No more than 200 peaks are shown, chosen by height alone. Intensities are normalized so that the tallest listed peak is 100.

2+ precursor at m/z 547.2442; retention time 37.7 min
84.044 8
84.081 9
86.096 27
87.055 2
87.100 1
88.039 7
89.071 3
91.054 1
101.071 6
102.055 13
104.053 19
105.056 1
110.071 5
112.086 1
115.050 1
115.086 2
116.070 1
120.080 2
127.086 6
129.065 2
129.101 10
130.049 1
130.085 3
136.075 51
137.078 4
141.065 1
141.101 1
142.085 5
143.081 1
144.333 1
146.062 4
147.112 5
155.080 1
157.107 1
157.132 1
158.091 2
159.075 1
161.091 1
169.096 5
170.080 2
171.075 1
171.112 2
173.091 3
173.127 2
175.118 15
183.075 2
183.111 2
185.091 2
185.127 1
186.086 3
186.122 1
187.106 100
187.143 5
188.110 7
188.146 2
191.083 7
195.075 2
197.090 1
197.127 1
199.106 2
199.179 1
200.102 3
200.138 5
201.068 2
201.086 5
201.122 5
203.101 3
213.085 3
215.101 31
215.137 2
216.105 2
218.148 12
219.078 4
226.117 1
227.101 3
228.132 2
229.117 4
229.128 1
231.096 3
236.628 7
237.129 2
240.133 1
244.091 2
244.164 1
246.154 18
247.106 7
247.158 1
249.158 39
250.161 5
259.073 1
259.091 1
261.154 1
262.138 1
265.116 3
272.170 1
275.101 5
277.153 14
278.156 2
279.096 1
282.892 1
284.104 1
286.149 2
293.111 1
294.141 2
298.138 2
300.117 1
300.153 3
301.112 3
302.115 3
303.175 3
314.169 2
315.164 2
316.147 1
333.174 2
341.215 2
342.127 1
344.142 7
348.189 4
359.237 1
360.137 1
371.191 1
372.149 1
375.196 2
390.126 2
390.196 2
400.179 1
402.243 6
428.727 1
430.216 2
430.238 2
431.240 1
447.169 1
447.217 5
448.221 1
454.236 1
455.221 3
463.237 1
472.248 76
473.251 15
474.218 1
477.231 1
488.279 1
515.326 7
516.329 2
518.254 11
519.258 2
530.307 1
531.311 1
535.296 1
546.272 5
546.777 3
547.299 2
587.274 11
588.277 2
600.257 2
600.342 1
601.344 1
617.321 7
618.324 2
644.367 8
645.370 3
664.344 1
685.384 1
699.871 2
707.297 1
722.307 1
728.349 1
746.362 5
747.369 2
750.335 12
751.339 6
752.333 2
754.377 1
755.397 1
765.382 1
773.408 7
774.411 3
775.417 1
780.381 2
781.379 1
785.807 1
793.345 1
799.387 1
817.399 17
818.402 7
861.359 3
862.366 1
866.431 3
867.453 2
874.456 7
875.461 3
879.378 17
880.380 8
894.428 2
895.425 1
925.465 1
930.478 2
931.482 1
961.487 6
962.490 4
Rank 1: DVEYDPEAR (prob. 0.99)
Mods: none; Formula: C46H68N12O19; Theoretical neutral mass: 1092.4724 Da; Precursor mass error: +1.4 ppm; Bond coverage: 7 of 8; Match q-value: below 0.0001; Species: Sparus aurata
Fragment assignments:
- 84.044: immonium E-18
- 88.039: a1
- 102.055: immonium E
- 112.086: immonium R-17
- 136.075: immonium Y
- 137.078: immonium Y iso1
- 157.107: y1-18
- 158.091: y1-17
- 173.091: int EA-28
- 175.118: y1
- 183.075: int EA-18
- 185.091: int DP-28
- 187.106: a2
- 188.110: a2 iso1
- 197.090: b2-18
- 199.106: int PE-28
- 201.086: int EA
- 201.122: int VE-28
- 213.085: int DP
- 215.101: b2
- 216.105: b2 iso1
- 227.101: int PE
- 229.117: int VE
- 229.128: y2-17
- 236.628: y4^2+
- 237.129: y4^2+ iso1
- 246.154: y2
- 247.158: y2 iso1
- 265.116: int EY-28
- 275.101: int EY-18
- 279.096: int YD
- 293.111: int EY
- 294.141: y5^2+
- 298.138: int PEA
- 316.147: a3
- 342.127: int DPE
- 344.142: b3
- 375.196: y3
- 454.236: y4-18
- 455.221: y4-17
- 472.248: y4
- 473.251: y4 iso1
- 587.274: y5
- 588.277: y5 iso1
- 750.335: y6
- 751.339: y6 iso1
- 879.378: y7
- 880.380: y7 iso1
Likely also present: MSTEEIVQR (2+), giving b2 219.078, y2 303.175, y3 402.243, y4 515.326, y5 644.367, y6 773.408, y7 874.456, y8 961.487

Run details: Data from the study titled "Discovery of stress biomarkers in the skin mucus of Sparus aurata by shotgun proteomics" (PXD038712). Source organism: Sparus aurata. Recorded for this sample: material: skin mucus; treatment: repeated net-handling. Digestion of the proteins employed trypsin. Instrument | Q Exactive.